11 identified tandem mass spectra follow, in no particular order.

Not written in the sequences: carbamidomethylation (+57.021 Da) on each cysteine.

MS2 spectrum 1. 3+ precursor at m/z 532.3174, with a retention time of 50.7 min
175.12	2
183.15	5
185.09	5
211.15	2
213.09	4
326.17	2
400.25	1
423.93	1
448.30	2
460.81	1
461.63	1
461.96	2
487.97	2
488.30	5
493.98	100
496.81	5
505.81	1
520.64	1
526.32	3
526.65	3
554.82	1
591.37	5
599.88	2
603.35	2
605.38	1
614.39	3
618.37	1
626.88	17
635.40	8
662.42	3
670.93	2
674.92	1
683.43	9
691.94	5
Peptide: DPLAALRVRDILSR
ID confidence: 90%
Fragment matches:
  175.12 y1
  185.09 a2
  213.09 b2
  326.17 b3
  423.93 y11^3+
  461.63 y12^3+
  461.96 y12^3+ 13C
  493.98 y13^3+
  496.81 b9^2+
  526.32 parent-H2O^3+
  526.65 parent-NH3^3+
  591.37 y10-NH3^2+
  599.88 y10^2+
  603.35 y5
  626.88 y11-NH3^2+
  635.40 y11^2+
  683.43 y12-NH3^2+
  691.94 y12^2+

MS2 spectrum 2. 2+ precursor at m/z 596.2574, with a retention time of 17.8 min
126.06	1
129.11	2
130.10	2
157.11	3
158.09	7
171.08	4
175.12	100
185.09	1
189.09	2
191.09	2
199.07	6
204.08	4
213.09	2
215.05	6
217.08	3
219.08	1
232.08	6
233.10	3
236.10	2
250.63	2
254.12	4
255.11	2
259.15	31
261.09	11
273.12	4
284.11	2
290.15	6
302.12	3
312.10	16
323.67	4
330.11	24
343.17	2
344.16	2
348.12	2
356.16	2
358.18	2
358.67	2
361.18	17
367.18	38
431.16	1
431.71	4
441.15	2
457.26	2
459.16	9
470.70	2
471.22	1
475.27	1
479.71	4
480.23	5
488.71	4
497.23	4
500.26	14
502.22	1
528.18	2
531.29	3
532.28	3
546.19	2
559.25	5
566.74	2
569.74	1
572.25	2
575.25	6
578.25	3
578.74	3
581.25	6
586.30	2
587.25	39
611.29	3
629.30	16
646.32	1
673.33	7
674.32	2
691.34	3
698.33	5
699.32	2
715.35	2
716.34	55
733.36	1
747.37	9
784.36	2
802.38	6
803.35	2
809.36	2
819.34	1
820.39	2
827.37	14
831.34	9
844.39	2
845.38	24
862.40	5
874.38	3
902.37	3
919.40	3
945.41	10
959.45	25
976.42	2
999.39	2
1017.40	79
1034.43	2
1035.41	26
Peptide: [Gln->pyro-Glu]-QSMESERADR
ID confidence: 99%
Fragment matches:
  129.11 imm R
  157.11 y1-H2O
  158.09 y1-NH3
  171.08 a2
  175.12 y1
  189.09 int ES-CO
  191.09 int SM-CO
  199.07 b2
  217.08 int ES
  219.08 int SM
  233.10 int ME-CO
  261.09 int ME
  273.12 y2-NH3
  290.15 y2
  302.12 a3
  312.10 b3-H2O
  323.67 y5^2+
  330.11 b3
  343.17 y3-H2O
  344.16 y3-NH3
  348.12 int SME
  358.18 y6-H2O^2+
  358.67 y6-NH3^2+
  361.18 y3
  367.18 y6^2+
  431.16 a4
  431.71 y7^2+
  441.15 b4-H2O
  459.16 b4
  488.71 y8-NH3^2+
  497.23 y8^2+
  500.26 y4-NH3
  528.18 b5-H2O
  546.19 b5
  587.25 parent-H2O^2+
  629.30 y5-NH3
  715.35 y6-H2O
  716.34 y6-NH3
  733.36 y6
  831.34 b7
  844.39 y7-H2O
  845.38 y7-NH3
  862.40 y7
  874.38 a8
  902.37 b8
  976.42 y8-NH3
  999.39 b9-H2O
  1017.40 b9

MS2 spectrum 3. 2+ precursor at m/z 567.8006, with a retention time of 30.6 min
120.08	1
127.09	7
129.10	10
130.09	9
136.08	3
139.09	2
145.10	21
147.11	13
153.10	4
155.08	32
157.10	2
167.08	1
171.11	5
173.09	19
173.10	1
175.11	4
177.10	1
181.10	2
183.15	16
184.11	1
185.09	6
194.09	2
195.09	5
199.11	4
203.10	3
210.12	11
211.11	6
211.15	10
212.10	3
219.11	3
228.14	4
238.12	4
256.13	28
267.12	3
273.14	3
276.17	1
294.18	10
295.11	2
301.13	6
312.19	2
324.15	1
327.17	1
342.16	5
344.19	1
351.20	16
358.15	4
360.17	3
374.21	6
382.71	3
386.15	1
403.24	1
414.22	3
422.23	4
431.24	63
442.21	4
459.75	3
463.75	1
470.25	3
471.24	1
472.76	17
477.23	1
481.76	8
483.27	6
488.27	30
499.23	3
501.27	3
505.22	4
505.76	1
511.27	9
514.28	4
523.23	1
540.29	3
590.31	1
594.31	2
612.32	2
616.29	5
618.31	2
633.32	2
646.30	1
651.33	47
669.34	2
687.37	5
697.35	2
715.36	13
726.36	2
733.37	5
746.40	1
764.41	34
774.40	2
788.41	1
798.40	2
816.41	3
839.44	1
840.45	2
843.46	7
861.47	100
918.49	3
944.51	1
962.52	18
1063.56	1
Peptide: ATTPLYHGFK
ID confidence: 99%
Fragment matches:
  120.08 imm F
  129.10 y1-H2O
  130.09 y1-NH3
  136.08 imm Y
  145.10 a2
  147.11 y1
  155.08 b2-H2O
  171.11 int TP-CO
  173.09 b2
  175.11 int TT-CO
  181.10 int TP-H2O
  183.15 int PL-CO
  185.09 int TT-H2O
  195.09 int HG
  199.11 int TP
  203.10 int TT
  211.15 int PL
  256.13 b3-H2O
  273.14 int YH-CO
  276.17 y2-H2O
  294.18 y2
  301.13 int YH
  312.19 int TPL
  342.16 int HGF
  351.20 y3
  358.15 int YHG
  374.21 int PLY
  382.71 y6^2+
  414.22 int LYH
  431.24 y7^2+
  470.25 y4-H2O
  471.24 y4-NH3
  472.76 y8-H2O^2+
  481.76 y8^2+
  488.27 y4
  505.22 int YHGF
  511.27 int PLYH
  651.33 y5
  715.36 int PLYHGF
  764.41 y6
  861.47 y7
  944.51 y8-H2O
  962.52 y8
  1063.56 y9

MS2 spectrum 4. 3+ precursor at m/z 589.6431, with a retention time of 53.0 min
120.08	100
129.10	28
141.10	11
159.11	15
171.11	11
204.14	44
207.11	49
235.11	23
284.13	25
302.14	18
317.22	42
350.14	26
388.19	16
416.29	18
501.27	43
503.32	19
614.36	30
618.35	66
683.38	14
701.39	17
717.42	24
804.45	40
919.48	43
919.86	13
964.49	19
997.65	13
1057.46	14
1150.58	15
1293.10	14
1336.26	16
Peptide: SKGDLISFDSVDSVLGK
ID confidence: 99%
Fragment matches:
  120.08 imm F
  129.10 y1-H2O
  159.11 y3^2+
  171.11 int LG
  204.14 y2
  207.11 int SF-CO
  235.11 int SF
  284.13 int DSV-H2O
  302.14 int DSV
  317.22 y3
  350.14 int SFD
  388.19 b4
  416.29 y4
  501.27 b5
  503.32 y5
  614.36 b6
  618.35 y6
  683.38 b7-H2O
  701.39 b7
  717.42 y7
  804.45 y8
  919.48 y9

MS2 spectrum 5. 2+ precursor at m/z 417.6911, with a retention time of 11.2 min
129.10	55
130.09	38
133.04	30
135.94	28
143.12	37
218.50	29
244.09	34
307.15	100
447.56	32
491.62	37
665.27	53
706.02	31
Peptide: NEANVCK
ID confidence: 90%
Fragment matches:
  129.10 y1-H2O
  130.09 y1-NH3
  133.04 imm C(cam)
  244.09 b2
  307.15 y2

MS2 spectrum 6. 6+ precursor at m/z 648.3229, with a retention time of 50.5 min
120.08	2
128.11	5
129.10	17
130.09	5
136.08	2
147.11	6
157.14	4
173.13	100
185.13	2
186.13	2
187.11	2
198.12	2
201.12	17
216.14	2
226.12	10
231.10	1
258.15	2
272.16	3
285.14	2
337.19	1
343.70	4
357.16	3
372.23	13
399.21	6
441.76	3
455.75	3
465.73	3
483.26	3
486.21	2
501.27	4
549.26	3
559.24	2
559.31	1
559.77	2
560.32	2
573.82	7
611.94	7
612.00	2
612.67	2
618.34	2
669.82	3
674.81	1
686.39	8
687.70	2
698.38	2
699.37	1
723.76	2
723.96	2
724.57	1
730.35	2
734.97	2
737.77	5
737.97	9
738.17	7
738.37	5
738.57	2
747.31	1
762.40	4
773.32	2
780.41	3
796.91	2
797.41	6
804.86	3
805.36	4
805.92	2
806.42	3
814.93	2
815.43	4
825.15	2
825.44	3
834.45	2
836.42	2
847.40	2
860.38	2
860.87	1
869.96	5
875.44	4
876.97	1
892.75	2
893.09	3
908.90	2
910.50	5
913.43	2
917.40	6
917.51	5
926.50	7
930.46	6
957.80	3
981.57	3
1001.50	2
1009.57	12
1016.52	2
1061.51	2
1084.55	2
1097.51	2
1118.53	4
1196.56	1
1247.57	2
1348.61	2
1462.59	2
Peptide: SIAIMRPNNLVHFTESKLPQMETEGMDEGKEPQK
ID confidence: 99%
Fragment matches:
  120.08 imm F
  129.10 y1-H2O
  130.09 y1-NH3
  147.11 y1
  157.14 int IA-CO
  173.13 a2
  185.13 int IA
  186.13 int GK
  198.12 int PQ-CO
  201.12 b2
  216.14 int SK
  226.12 int PQ
  231.10 int TE
  258.15 y2-NH3
  272.16 b3
  285.14 int HF
  343.70 y6^2+
  357.16 int PQM
  372.23 y3
  399.21 y7-H2O^2+
  465.73 y8^2+
  483.26 y4-H2O
  486.21 int PQME
  501.27 y4
  559.77 y10^2+
  611.94 y16^3+
  674.81 y12^2+
  686.39 y6
  797.41 y7-H2O
  804.86 y14^2+
  805.36 y14^2+ 13C
  815.43 y7
  892.75 y23^3+
  893.09 y23^3+ 13C
  908.90 y16-NH3^2+
  913.43 y8-NH3
  917.40 y16^2+
  930.46 y8
  1001.50 y26^3+
  1118.53 y10
  1196.56 y21^2+
  1247.57 y11
  1348.61 y12

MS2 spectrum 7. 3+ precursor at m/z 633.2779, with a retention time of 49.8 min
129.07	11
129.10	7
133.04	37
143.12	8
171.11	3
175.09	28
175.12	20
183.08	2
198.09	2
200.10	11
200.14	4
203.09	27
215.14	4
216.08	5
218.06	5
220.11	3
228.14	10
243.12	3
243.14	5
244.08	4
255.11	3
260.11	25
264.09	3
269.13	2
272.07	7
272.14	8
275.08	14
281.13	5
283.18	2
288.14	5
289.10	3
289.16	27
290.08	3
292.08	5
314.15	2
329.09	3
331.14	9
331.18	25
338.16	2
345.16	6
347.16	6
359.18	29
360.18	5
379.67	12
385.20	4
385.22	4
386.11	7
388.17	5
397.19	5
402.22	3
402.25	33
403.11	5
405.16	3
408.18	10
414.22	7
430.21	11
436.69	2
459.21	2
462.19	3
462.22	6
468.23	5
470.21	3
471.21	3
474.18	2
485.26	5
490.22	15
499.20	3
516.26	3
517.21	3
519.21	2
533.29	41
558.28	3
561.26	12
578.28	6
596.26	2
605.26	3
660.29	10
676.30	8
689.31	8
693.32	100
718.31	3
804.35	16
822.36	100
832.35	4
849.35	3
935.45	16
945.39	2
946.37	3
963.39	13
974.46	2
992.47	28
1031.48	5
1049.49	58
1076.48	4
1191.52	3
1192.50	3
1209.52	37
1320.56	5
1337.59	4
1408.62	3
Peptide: MAGVMAQCGGLECMLNR
ID confidence: 99%
Fragment matches:
  129.07 int AG
  133.04 imm C(cam)
  143.12 int GL-CO
  171.11 int GL
  175.09 a2
  175.12 y1
  200.10 int AQ
  200.14 int LN-CO
  203.09 b2
  215.14 int LE-CO
  218.06 int CG
  228.14 int LN
  243.14 int LE
  260.11 b3
  264.09 int CM-CO
  272.07 int EC-H2O
  272.14 y2-NH3
  275.08 int CGG
  288.14 int GVM
  289.10 int QC
  289.16 y2
  290.08 int EC
  292.08 int CM
  331.14 int MAQ
  331.18 a4
  347.16 y5^2+
  359.18 b4
  385.22 y3-NH3
  388.17 int CGGL
  402.25 y3
  405.16 int CML
  430.21 int VMAQ
  462.22 a5
  468.23 y7^2+
  490.22 b5
  516.26 y4-NH3
  519.21 int CMLN
  533.29 y4
  561.26 b6
  596.26 y10-H2O^2+
  605.26 y10^2+
  660.29 y11-H2O^2+
  676.30 y5-NH3
  689.31 b7
  693.32 y5
  804.35 y6-H2O
  822.36 y6
  849.35 b8
  935.45 y7
  945.39 b10-H2O
  946.37 b10-NH3
  963.39 b10
  974.46 y8-H2O
  992.47 y8
  1031.48 y9-H2O
  1049.49 y9
  1076.48 b11
  1191.52 y10-H2O
  1192.50 y10-NH3
  1209.52 y10
  1320.56 y11-NH3
  1337.59 y11
  1408.62 y12

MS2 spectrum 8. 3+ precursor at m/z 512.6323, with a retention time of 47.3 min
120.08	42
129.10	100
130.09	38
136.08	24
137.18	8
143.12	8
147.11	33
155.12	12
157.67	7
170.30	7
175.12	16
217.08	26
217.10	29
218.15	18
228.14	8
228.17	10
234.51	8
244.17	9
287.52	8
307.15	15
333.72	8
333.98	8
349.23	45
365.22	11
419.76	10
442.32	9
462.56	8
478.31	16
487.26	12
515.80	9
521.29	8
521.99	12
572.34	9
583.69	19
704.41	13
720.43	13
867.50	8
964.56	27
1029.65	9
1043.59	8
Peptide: KSEVKPFEIIFAK
ID confidence: 99%
Fragment matches:
  120.08 imm F
  129.10 y1-H2O
  130.09 y1-NH3
  147.11 y1
  218.15 y2
  365.22 y3
  478.31 y4
  487.26 int PFEI
  521.29 b9-NH3^2+
  572.34 b5
  704.41 y12^2+
  720.43 y6
  867.50 y7
  964.56 y8

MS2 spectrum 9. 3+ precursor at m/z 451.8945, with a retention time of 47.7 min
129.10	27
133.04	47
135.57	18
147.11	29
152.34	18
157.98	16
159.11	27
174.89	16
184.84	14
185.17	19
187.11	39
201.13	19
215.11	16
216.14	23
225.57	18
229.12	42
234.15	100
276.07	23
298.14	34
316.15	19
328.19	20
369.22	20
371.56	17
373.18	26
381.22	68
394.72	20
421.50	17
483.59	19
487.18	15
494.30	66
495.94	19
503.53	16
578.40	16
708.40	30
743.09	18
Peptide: LDSVACDVLFSK
ID confidence: 99%
Fragment matches:
  129.10 y1-H2O
  133.04 imm C(cam)
  147.11 y1
  159.11 int SV-CO
  187.11 int SV
  201.13 a2
  215.11 int DV
  216.14 y2-H2O
  229.12 b2
  234.15 y2
  276.07 int CD
  298.14 b3-H2O
  316.15 b3
  328.19 int DVL
  373.18 int DSVA
  381.22 y3
  494.30 y4
  708.40 y6

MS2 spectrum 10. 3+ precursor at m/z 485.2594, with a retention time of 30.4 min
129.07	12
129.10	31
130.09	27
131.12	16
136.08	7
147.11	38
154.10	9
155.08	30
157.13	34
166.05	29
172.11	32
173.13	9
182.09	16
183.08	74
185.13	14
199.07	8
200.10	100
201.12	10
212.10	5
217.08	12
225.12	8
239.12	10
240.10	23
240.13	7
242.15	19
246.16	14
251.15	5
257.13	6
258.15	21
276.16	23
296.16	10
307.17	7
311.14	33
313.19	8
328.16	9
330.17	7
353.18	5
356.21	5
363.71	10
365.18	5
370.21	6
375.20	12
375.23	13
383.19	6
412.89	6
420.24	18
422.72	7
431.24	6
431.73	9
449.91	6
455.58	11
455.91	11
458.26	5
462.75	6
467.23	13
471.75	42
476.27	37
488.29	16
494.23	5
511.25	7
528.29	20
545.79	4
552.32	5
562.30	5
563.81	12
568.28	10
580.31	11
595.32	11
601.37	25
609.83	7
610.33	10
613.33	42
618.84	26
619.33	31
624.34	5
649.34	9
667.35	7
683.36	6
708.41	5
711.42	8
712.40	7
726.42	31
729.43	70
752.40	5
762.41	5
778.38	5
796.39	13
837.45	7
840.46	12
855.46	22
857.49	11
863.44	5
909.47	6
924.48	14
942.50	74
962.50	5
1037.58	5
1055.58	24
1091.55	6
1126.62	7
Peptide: AQQALSELHTVEK
ID confidence: 99%
Fragment matches:
  129.10 y1-H2O
  130.09 y1-NH3
  147.11 y1
  157.13 int AL-CO
  172.11 a2
  173.13 int LS-CO
  182.09 b2-H2O
  183.08 b2-NH3
  185.13 int AL
  199.07 int SE-H2O
  200.10 b2
  201.12 int LS
  217.08 int SE
  239.12 int HT
  251.15 int LH
  257.13 int QQ
  258.15 y2-H2O
  276.16 y2
  307.17 y5^2+
  311.14 b3-NH3
  313.19 int QAL
  328.16 b3
  330.17 int LSE
  363.71 y6^2+
  375.23 y3
  458.26 y4-H2O
  462.75 y8-H2O^2+
  467.23 int SELH
  471.75 y8^2+
  476.27 y4
  528.29 y9^2+
  563.81 y10^2+
  595.32 y5-H2O
  613.33 y5
  618.84 y11-H2O^2+
  619.33 y11-NH3^2+
  683.36 y12-NH3^2+
  708.41 y6-H2O
  726.42 y6
  837.45 y7-H2O
  855.46 y7
  924.48 y8-H2O
  942.50 y8
  1037.58 y9-H2O
  1055.58 y9
  1126.62 y10

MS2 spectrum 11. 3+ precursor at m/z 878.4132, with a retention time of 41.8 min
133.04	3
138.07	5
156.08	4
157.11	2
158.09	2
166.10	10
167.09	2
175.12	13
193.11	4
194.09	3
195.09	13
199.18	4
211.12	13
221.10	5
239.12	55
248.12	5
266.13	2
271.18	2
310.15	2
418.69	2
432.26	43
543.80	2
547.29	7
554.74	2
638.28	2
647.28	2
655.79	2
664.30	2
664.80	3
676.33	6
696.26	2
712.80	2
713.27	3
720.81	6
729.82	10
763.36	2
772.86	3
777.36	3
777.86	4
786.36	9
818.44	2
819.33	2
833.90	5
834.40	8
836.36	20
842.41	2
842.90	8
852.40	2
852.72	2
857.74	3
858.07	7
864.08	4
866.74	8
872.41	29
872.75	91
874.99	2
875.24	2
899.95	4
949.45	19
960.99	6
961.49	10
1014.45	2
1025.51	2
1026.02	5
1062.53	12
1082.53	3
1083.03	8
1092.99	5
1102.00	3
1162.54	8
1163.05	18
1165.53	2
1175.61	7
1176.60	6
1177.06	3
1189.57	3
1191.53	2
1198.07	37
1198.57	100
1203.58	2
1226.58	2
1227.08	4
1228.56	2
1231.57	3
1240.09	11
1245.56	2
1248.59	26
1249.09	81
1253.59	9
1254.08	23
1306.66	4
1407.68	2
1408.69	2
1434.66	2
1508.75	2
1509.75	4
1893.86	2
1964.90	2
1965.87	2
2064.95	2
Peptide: HTACNEQQRTTMILLCEDGSLR
ID confidence: 99%
Fragment matches:
  133.04 imm C(cam)
  157.11 y1-H2O
  158.09 y1-NH3
  175.12 y1
  211.12 a2
  221.10 b2-H2O
  239.12 b2
  271.18 y2-NH3
  310.15 b3
  418.69 y7^2+
  432.26 y4
  547.29 y5
  655.79 b11-NH3^2+
  664.30 b11^2+
  676.33 y6
  713.27 b6
  720.81 b12-H2O^2+
  729.82 b12^2+
  777.36 b13-H2O^2+
  777.86 b13-H2O^2+ 13C
  786.36 b13^2+
  819.33 y7-NH3
  833.90 b14-H2O^2+
  834.40 b14-H2O^2+ 13C
  836.36 y7
  842.90 b14^2+
  872.41 parent-H2O^3+
  872.75 parent-NH3^3+
  949.45 y8
  960.99 y16^2+
  961.49 y16^2+ 13C
  1025.51 y17^2+
  1026.02 y17^2+ 13C
  1062.53 y9
  1082.53 y18^2+
  1092.99 b18-NH3^2+
  1162.54 y19^2+
  1163.05 y19^2+ 13C
  1175.61 y10
  1189.57 y20-NH3^2+
  1198.07 y20^2+
  1198.57 y20^2+ 13C
  1240.09 y21-NH3^2+
  1248.59 y21^2+
  1306.66 y11
  1508.75 y13

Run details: The protease used was trypsin. Precursors were fragmented using HCD; instrument: Orbitrap Exploris 480.